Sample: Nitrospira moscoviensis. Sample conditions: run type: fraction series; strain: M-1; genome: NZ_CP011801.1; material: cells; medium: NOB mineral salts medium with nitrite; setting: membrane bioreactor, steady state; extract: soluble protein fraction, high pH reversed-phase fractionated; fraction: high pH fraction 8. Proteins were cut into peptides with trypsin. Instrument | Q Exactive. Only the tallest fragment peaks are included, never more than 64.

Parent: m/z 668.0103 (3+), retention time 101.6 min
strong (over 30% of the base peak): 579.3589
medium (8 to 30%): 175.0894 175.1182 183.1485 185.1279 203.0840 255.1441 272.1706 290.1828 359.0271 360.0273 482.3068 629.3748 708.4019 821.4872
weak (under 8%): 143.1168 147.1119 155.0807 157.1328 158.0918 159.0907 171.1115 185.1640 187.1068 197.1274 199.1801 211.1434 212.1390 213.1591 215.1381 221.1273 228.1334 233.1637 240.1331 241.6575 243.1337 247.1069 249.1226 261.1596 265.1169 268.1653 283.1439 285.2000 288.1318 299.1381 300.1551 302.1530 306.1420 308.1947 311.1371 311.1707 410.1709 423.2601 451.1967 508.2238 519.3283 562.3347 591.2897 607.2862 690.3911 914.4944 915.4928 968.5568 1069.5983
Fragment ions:
143.1168 → int(AV-CO)
158.0918 → y1-NH3
171.1115 → int(AV)
175.0894 → a2
175.1182 → y1
183.1485 → int(PI-CO)
187.1068 → int(VS)
203.0840 → b2
211.1434 → int(PI)
215.1381 → int(LE-CO)
221.1273 → int(TF-CO)
233.1637 → int(FL-CO)
241.6575 → y4 2+
243.1337 → int(LE)
247.1069 → int(YT-H2O)
249.1226 → int(TF)
255.1441 → y2-NH3
261.1596 → int(FL)
265.1169 → int(YT)
272.1706 → y2
283.1439 → int(FY-CO)
288.1318 → int(SAF-H2O)
290.1828 → y5 2+
302.1530 → b3
306.1420 → int(SAF)
308.1947 → int(PPI)
311.1371 → int(FY)
482.3068 → y4
562.3347 → y5-NH3
579.3589 → y5
607.2862 → b6
690.3911 → y6-H2O
708.4019 → y6
821.4872 → y7
968.5568 → y8
1069.5983 → y9
Sequence: MAVSAFYYTFLEPPIPR
Confidence: 90%
Formula: C97H140N20O24S | Monoisotopic mass: 2001.0070 Da | Bond coverage: 11 of 16 | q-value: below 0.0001 | Protein match: Putative Nitrite oxidoreductase, cytochrome c containing membrane subunit (NITMOv2_3640, A0A0K2GHE3) | Protein positions: 542-558 | Protein's organism: Nitrospira moscoviensis